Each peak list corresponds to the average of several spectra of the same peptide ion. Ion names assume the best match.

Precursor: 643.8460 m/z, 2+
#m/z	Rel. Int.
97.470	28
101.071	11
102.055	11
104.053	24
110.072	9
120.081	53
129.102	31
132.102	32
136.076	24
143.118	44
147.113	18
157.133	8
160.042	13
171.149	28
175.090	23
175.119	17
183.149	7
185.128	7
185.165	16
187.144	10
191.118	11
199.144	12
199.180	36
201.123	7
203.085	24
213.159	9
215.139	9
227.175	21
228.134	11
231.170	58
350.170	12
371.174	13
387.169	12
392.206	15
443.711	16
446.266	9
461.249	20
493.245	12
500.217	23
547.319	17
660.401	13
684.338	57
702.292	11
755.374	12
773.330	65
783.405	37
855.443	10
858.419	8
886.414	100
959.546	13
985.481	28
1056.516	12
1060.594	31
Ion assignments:
* 102.055 = E immonium
* 104.053 = M immonium
* 132.102 = y1+
* 175.090 = a2+
* 203.085 = b2+
* 213.159 = y2-H2O+
* 231.170 = y2+
* 371.174 = int PLC[+57.0215]
* 500.217 = int PLC[+57.0215]E
* 684.338 = int PLC[+57.0215]EAI
* 702.292 = b6+
* 773.330 = b7+
* 858.419 = a8+
* 886.414 = b8+
* 985.481 = b9+
* 1056.516 = b10+
Hits: {"MAPLC[+57.0215]EAIVAVL": 0.99}
Mods: carbamidomethylation on C5 | Explained intensity: 43% | Taxon: Escherichia coli | Residues the ladder does not order: M1-A2, P3-E6

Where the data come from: Sample origin: Escherichia coli. Fragmentation mode: HCD.